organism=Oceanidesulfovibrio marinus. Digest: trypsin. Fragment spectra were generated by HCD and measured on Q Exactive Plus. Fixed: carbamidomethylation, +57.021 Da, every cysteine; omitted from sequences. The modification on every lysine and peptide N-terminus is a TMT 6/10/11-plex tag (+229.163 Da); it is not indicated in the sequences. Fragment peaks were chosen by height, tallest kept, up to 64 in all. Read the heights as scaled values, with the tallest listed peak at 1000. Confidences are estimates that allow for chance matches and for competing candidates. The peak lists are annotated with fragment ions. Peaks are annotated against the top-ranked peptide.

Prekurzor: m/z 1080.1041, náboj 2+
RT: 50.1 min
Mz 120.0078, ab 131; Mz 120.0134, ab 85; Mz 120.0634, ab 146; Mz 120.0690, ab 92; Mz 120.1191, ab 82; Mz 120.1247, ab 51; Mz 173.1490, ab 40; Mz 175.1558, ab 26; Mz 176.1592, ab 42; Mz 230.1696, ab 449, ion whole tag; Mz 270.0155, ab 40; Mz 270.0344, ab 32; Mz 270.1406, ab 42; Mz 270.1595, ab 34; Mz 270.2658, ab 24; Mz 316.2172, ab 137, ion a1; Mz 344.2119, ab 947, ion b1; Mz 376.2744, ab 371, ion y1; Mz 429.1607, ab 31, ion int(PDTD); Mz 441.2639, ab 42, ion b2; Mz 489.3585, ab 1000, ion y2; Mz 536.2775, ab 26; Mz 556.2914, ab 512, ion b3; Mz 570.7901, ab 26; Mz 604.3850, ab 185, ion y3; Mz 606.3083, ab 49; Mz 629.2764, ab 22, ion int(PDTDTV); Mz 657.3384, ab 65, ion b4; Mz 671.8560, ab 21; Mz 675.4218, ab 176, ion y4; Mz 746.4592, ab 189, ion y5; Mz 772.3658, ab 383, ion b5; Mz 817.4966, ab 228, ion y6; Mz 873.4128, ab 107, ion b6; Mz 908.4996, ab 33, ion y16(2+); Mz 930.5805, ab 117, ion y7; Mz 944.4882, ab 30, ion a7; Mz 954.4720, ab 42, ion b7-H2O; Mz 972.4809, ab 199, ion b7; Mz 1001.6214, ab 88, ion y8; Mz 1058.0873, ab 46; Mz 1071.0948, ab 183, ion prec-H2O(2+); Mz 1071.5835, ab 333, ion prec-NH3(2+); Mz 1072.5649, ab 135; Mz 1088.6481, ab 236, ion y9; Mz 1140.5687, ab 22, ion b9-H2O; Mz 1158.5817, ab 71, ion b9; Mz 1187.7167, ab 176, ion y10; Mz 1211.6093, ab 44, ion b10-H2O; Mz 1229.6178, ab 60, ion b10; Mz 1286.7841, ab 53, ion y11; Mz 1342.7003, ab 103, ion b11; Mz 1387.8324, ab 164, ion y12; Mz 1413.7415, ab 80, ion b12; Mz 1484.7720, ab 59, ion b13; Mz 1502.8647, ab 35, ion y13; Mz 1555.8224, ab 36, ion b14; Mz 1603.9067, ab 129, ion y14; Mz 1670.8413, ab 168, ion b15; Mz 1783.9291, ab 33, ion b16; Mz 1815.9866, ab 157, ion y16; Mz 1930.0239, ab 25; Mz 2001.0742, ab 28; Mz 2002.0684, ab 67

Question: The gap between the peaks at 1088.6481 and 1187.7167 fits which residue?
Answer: Here the gap is 99.0686, a match for valine (V) with its residue mass of 99.0684.

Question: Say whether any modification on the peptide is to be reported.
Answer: The answer is no.

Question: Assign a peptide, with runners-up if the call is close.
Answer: NPDTDTVVSALAAADLK
How sure: confident

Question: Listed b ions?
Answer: b1, b2, b3, b4, b5, b6, b7, b9, b10, b11, b12, b13, b14, b15 and b16.

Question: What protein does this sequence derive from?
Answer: inorganic diphosphatase (DQK91_20870, A0A6M4XCM7), residues 10 to 26.

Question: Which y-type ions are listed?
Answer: y1, y2, y3, y4, y5, y6, y7, y8, y9, y10, y11, y12, y13, y14 and y16.

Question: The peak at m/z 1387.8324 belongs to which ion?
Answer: It is y12 at m/z 1387.8324: the last 12 residues (TVVSALAAADLK), charge 1+.